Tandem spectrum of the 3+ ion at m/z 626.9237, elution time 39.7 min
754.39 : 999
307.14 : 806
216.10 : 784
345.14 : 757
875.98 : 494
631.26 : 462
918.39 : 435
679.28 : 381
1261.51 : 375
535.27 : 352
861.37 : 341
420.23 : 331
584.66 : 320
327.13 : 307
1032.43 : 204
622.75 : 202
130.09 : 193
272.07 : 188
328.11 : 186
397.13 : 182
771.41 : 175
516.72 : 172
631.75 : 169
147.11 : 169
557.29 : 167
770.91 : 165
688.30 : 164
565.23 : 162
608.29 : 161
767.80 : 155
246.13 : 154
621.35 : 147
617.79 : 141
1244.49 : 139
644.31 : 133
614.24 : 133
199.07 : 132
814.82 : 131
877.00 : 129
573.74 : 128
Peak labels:
- y2, 307.14
- b2, 216.10
- b3, 345.14
- y11²⁺, 631.26
- y8, 918.39
- y12-NH3²⁺, 679.28
- y11, 1261.51
- y7, 861.37
- y3, 420.23
- b3-H2O, 327.13
- y9, 1032.43
- y11-NH3²⁺, 622.75
- y1-NH3, 130.09
- b3-NH3, 328.11
- y9²⁺, 516.72
- y1, 147.11
- y4, 557.29
- y10-NH3²⁺, 565.23
- y13²⁺, 767.80
- y11-NH3, 1244.49
- y5, 644.31
- b2-NH3, 199.07
- y10²⁺, 573.74
First choice: TNEC(cam)LDNNGGC(cam)SHIC(cam)K
ID confidence: 99%
Modifications: carbamidomethylation on C4, carbamidomethylation on C11 and carbamidomethylation on C15; Calculated mass: 1877.7455 Da; Explained intensity: 63%; Protein match: Low-density lipoprotein receptor (Ldlr, P35951); Protein positions: 316-331; Organism: Mus musculus; Residues whose order the peaks leave open: T1-N2, C4-L5, G10-C11

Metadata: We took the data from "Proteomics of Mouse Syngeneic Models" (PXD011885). Sample from Mus musculus. Conditions of this sample: strain: LLCsr; tumor type: lung cancer; extract: membrane-enriched fraction. Proteolysis: trypsin. Spectra were recorded on Q Exactive using HCD fragmentation.